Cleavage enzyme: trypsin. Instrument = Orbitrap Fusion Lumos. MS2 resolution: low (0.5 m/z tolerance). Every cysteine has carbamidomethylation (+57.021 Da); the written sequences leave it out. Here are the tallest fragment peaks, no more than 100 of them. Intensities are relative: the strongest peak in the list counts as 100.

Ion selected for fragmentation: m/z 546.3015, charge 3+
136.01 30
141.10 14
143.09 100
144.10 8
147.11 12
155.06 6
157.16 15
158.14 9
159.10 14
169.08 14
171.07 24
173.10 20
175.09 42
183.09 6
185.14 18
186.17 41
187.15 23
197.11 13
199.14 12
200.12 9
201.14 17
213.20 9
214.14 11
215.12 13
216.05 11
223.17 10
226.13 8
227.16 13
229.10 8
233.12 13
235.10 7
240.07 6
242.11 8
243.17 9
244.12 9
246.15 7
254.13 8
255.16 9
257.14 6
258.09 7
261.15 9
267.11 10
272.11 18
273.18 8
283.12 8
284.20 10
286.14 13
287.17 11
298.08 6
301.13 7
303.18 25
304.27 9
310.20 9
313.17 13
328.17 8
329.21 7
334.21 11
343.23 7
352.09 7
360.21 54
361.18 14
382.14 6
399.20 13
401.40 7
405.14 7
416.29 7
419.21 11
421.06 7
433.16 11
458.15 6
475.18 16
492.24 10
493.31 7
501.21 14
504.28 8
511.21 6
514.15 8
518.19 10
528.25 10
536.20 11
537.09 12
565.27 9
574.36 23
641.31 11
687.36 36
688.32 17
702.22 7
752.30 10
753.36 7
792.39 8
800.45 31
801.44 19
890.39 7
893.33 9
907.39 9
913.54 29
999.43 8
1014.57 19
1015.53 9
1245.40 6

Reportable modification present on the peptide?
Negative.

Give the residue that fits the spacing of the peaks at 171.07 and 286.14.
The spacing of 115.07 matches aspartate (D), whose residue mass is 115.03.

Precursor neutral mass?
Computed: 1635.883 Da. Method: (m/z − 1.00728) × 3.

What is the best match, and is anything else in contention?
GLDSSYTLILVDGKR
Conf.: 99%

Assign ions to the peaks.
143.09	a2+
360.21	y3+
175.09	y1+
687.36	y6+
800.45	y7+
136.01	imm. Y
913.54	y8+
303.18	y2+
171.07	b2+
574.36	y5+
801.44	y7+ M+1
1014.57	y9+
688.32	y6+ M+1
475.18	y4+
361.18	y3+ M+1
286.14	b3+
419.21	b8++
1015.53	y9+ M+1
258.09	a3+
343.23	y3-NH3+
458.15	y4-NH3+

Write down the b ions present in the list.
b2, b3 and b8.

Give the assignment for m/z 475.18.
Assignment for m/z 475.18: y4+, i.e. the last 4 residues (DGKR), charge 1+.

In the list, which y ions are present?
y1, y2, y3, y4, y5, y6, y7, y8 and y9.

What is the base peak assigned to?
Ion: a2+. m/z: 143.09. Corresponds to the first 2 residues (GL), charge 1+, minus CO.